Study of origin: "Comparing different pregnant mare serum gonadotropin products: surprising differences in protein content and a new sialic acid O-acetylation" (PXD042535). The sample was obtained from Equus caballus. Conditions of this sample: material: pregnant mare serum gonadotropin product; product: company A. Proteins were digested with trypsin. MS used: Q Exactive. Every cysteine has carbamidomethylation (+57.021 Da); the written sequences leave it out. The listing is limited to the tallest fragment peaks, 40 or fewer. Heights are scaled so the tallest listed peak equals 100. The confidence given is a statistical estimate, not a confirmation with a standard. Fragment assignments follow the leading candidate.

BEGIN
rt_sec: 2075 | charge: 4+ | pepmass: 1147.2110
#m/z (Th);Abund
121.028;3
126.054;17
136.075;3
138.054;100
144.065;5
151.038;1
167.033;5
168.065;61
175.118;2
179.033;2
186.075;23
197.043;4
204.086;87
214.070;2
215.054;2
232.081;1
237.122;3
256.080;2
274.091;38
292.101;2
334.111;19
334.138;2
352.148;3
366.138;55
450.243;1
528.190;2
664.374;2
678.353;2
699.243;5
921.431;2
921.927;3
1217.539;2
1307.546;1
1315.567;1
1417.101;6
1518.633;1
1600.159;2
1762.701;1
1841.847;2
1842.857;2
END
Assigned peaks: -
Possible sequences: unidentified